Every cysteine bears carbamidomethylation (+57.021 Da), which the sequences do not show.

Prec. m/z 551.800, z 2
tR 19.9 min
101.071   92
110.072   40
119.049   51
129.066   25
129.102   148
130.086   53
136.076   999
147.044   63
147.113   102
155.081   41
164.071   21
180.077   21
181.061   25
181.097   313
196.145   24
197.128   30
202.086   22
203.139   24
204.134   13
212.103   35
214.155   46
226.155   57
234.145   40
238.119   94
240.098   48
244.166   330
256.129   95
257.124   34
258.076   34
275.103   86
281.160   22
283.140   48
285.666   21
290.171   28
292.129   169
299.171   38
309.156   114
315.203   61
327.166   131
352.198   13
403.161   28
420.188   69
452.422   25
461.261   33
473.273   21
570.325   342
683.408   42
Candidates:
  YQQIPGTAPK (prob. 99%)
Chemical formula: C50H79N13O15 | Theoretical neutral mass: 1101.5819 Da | Cleavages seen: 7 of 9 | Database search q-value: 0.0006 | Specificity: one end was not made by the enzyme | Order not fixed by the main ion series: Y1-Q2, G6-T7
Identified fragments:
101.07 → imm Q
129.10 → y1-H2O
130.09 → y1-NH3
136.08 → imm Y
147.11 → y1
155.08 → internal PG
226.16 → y2-H2O
238.12 → internal PGT-H2O
244.17 → y2
256.13 → internal PGT
257.12 → internal QQ
275.10 → b2-NH3
285.67 → y6++
292.13 → b2
315.20 → y3
327.17 → internal PGTA
403.16 → b3-NH3
420.19 → b3
461.26 → y9-H2O++
473.27 → y5
570.33 → y6
683.41 → y7

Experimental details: The sample was taken from Equus caballus. Conditions of this sample: material: synovial fluid; extract: ProteoMiner depleted. Peptides were generated by digestion with trypsin. Spectra from Q Exactive.